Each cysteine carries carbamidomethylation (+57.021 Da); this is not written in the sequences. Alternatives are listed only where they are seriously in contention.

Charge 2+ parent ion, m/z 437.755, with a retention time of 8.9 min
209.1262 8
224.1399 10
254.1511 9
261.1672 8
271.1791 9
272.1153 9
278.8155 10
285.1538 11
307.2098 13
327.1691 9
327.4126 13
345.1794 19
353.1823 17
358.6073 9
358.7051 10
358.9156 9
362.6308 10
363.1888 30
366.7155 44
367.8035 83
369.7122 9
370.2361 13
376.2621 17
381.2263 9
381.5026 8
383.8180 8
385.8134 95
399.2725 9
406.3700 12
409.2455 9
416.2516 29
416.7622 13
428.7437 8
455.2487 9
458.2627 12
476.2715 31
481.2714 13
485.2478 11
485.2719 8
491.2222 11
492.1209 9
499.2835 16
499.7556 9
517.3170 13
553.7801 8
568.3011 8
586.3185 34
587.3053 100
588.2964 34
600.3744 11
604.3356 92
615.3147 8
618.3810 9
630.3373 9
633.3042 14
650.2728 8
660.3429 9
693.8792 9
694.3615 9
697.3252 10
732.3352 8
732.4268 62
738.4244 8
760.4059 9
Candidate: [Carbamyl]-VKQIESK
ID confidence: 85%
Runners-up: anything else (confidence 15%)
Bond coverage: 4 of 6 | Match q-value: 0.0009 | Protein's organism: Ovis aries
Fragment ions: 363.1888 y3; 476.2715 y4; 604.3356 y5; 732.4268 y6; 366.7155 y6^2+; 271.1791 b2; 345.1794 y3-H2O; 458.2627 y4-H2O; 586.3185 y5-H2O; 587.3053 y5-NH3; 254.1511 b2-NH3; 381.2263 b3-H2O; 428.7437 precursor-H2O^2+

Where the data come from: Sample source (organism): Ovis aries. The proteins had been digested by trypsin. Analysis was carried out on timsTOF Pro.